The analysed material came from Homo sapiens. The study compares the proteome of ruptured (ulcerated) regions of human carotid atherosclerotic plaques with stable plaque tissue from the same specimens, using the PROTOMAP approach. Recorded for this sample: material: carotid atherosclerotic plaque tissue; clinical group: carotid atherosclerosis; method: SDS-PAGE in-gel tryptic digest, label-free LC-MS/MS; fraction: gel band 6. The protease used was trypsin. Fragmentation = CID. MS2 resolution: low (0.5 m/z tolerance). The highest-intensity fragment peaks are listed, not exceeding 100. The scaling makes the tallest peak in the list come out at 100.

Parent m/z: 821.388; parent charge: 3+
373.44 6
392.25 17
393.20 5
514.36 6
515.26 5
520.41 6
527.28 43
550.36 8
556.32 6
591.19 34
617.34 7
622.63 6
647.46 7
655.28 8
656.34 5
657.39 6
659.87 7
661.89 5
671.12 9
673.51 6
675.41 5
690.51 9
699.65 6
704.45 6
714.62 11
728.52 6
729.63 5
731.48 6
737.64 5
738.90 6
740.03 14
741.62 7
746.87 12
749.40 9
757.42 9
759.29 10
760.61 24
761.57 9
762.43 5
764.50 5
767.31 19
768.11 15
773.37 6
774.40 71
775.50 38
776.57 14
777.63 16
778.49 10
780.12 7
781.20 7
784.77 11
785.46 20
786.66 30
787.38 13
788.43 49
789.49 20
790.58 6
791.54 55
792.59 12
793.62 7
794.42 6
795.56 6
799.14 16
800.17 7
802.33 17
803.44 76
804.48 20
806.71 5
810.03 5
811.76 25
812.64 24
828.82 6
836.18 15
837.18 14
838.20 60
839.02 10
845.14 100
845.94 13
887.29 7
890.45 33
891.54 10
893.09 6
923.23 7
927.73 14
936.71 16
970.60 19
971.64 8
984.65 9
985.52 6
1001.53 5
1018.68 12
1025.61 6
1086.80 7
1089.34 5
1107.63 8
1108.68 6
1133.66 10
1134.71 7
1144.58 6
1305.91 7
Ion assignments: 774.40 (y7-NH3); 838.20 (y15(2+)); 791.54 (y7); 788.43 (b6); 775.50 (y7-NH3 iso1); 591.19 (y5); 890.45 (y8); 936.71 (b16(2+)); 740.03 (y13(2+)); 792.59 (y7 iso1); 1018.68 (y9); 1133.66 (y10); 891.54 (y8 iso1); 984.65 (b8); 690.51 (y6); 1134.71 (y10 iso1); 659.87 (y12(2+)); 520.41 (y4); 773.37 (y7-H2O); 985.52 (b8 iso1); 675.41 (b5); 1001.53 (y9-NH3)
Peptide: RQE[Methyl]C[Carbamidomethyl]SIPVC[Carbamidomethyl]GQDQVTVAM[Oxidation]TPR
Estimated probability: 50%
Runners-up: R[Methyl]QEC[Carbamidomethyl]SIPVC[Carbamidomethyl]GQDQVTVAM[Oxidation]TPR - 30%; none of these - 20%
Same sequence; the site is what is uncertain.
Measured neutral mass: 2461.142 Da